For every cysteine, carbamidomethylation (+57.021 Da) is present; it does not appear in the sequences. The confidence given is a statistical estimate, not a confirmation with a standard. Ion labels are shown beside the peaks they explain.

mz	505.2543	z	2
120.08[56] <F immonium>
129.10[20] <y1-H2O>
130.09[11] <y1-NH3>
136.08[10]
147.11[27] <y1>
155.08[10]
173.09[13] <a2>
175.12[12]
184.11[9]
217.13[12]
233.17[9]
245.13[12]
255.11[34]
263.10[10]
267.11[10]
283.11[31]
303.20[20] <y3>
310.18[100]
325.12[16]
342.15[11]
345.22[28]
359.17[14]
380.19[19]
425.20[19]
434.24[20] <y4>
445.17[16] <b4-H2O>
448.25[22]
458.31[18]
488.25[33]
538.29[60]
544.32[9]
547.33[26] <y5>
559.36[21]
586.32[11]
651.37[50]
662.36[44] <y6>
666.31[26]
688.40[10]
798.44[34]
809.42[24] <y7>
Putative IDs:
#1 EAFDLMGVK [99%]
Formula: C45H72N10O14S
Theoretical neutral mass: 1008.4950 Da
Error: -1.0 ppm
Intensity explained: 30%
Cleavages seen: 6 of 8
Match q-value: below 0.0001
Measured neutral mass: 1008.494 Da
Order not fixed by the main ion series: E1-A2, G7-V8
Probably mixed in: EHLLFGEETLAVR (3+), giving 175.12: y1 | 267.11: b2 | 345.22: y3 | 380.19: b3 | 458.31: y4 | 559.36: y5 | 688.40: y6

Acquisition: The sample derives from Moorella thermoacetica ATCC 39073. The digestion used trypsin. For these measurements the instrument was Orbitrap Fusion Lumos and fragmentation was done by HCD.